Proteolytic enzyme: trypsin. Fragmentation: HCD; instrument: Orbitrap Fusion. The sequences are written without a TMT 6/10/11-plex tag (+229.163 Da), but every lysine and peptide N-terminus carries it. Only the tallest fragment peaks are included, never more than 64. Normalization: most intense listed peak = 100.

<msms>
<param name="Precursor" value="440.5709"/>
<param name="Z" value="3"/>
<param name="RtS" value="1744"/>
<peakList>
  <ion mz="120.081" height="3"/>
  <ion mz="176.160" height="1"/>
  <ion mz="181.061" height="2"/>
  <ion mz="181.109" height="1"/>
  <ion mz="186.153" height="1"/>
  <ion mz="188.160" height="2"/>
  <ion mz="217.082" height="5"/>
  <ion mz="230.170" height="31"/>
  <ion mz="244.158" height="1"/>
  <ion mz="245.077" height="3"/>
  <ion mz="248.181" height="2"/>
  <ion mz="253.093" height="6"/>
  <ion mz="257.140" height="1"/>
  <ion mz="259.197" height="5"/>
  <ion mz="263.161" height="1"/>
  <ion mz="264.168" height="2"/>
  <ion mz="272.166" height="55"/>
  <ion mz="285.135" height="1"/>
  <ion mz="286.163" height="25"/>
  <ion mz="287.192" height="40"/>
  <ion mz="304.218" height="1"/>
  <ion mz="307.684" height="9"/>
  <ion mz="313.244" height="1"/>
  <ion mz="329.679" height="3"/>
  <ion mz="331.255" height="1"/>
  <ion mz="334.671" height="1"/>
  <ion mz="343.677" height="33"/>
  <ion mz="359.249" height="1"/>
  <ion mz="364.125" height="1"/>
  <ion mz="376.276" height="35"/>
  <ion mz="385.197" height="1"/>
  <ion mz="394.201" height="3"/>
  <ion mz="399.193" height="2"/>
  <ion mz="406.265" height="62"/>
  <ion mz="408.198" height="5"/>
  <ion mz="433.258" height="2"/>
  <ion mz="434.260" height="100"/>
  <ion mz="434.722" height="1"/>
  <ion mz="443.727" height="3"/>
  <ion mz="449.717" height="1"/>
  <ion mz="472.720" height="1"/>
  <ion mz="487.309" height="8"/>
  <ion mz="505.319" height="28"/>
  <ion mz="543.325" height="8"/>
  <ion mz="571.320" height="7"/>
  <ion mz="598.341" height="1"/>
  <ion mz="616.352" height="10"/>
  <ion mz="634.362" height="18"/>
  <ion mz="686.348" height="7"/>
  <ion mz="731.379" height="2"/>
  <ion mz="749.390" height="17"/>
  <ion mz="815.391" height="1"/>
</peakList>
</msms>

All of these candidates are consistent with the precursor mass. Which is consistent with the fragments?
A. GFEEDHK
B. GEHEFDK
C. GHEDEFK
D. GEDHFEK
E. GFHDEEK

Choose E, GFHDEEK.

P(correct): 99%
Interpreted peaks: imm(F) (120.081), int(DE-28) (217.082), intact tag (230.170), y2-18^2+ (244.158), int(DE) (245.077), int(HD) (253.093), int(FH-28) (257.140), a1 (259.197), int(FH) (285.135), b3^2+ (286.163), b1 (287.192), b4-18^2+ (334.671), b4^2+ (343.677), y1-17 (359.249), y1 (376.276), b5-18^2+ (399.193), a2 (406.265), b5^2+ (408.198), b2 (434.260), y5-18^2+ (434.722), y5^2+ (443.727), b6^2+ (472.720), y2-18 (487.309), y2 (505.319), a3 (543.325), b3 (571.320), y3-18 (616.352), y3 (634.362), b4 (686.348), y4-18 (731.379), y4 (749.390), b5 (815.391)